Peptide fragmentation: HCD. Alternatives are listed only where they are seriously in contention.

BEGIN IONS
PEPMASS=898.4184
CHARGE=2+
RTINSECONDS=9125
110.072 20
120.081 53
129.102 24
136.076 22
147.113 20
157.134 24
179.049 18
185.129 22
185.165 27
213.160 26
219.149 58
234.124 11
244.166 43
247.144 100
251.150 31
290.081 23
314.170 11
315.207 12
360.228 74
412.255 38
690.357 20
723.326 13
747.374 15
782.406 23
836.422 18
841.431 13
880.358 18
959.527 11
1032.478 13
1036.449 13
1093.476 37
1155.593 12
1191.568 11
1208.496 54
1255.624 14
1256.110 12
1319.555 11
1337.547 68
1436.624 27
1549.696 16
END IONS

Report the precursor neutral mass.
Applying (m/z − 1.00728) × 2 yields 1794.822 Da.

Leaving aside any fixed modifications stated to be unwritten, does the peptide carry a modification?
Yes, it has deamidation on N6 and carbamidomethylation on C15.

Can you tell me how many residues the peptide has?
A total of 15 residues.

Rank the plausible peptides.
1) FVLVEN(+0.98)GGVTRWEEC(+57.02): almost certain

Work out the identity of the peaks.
120.081 immonium F
179.049 y1
185.165 int. VL-CO
213.160 int. VL
219.149 a2
247.144 b2
290.081 y2-H2O
360.228 b3
880.358 y6
1036.449 y8
1093.476 y9
1208.496 y10
1337.547 y11
1436.624 y12
1549.696 y13

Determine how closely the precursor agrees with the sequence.
With a calculated m/z of 898.4196, the error comes to -1.4 ppm.

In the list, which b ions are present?
b2 and b3.

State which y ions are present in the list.
y1, y6, y8, y9, y10, y11, y12 and y13.